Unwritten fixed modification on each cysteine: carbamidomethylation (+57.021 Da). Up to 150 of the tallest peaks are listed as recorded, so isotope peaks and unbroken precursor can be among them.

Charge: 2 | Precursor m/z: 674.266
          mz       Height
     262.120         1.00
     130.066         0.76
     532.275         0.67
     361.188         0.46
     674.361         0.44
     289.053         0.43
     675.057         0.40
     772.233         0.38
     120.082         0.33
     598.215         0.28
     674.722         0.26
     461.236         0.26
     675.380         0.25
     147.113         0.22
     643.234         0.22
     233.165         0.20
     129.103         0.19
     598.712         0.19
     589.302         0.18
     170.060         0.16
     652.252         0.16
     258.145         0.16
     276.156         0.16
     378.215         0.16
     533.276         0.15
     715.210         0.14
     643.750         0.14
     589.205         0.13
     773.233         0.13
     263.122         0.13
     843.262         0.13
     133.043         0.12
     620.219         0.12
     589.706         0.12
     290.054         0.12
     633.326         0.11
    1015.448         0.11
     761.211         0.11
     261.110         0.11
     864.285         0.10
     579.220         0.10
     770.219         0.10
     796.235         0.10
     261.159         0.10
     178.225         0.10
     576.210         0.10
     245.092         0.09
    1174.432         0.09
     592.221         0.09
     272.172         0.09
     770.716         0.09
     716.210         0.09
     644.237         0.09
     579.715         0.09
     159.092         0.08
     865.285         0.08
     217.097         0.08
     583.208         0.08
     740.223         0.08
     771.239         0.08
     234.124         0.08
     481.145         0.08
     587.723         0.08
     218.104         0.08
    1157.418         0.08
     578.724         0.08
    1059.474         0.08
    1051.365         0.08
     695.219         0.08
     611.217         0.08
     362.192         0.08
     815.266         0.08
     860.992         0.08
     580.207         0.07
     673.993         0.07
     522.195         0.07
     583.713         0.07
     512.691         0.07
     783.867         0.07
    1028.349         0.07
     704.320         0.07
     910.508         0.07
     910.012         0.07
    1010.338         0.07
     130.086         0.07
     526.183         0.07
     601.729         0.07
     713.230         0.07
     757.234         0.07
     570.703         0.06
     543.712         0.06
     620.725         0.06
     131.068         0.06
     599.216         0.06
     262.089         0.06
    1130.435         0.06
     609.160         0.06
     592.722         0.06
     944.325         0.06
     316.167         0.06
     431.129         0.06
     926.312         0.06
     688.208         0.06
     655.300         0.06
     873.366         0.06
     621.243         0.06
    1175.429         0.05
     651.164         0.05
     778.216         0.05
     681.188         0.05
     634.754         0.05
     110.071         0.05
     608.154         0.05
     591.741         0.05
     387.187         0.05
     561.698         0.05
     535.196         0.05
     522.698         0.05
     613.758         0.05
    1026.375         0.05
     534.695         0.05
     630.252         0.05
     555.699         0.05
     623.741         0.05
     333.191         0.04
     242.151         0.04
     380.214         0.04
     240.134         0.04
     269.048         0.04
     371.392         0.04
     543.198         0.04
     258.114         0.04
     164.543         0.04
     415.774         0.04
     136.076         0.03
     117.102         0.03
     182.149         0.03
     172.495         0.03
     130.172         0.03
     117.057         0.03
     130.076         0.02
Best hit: FNVWDTAGQEK and an iron(III) ion in place of three protons (+52.911 Da), position not fixed by the fragments
Confidence: probable, 90%
Precursor neutral mass: 1346.517 Da
Fragment assignments:
- 147.11: y1
- 276.16: y2
- 461.24: y4
- 532.28: y5
- 633.33: y6
- 543.71: y9++
- 262.12: b2
- 361.19: b3
- 715.21: b5
- 944.33: b8
- 129.10: y1-H2O
- 130.09: y1-NH3
- 258.15: y2-H2O
- 387.19: y3-NH3
- 534.70: y9-H2O++
- 535.20: y9-NH3++
- 592.22: y10-NH3++
- 245.09: b2-NH3
- 926.31: b8-H2O
- 234.12: a2
- 333.19: a3
- 120.08: F immonium
- 159.09: W immonium
- 263.12: b2 isotope
- 362.19: b3 isotope
- 533.28: y5 isotope
- 592.72: y10-NH3++ isotope
- 716.21: b5 isotope

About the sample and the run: This sample is of Mus musculus origin. The digestion used trypsin. Instrument used: Orbitrap Fusion Lumos. Fragmentation used: HCD.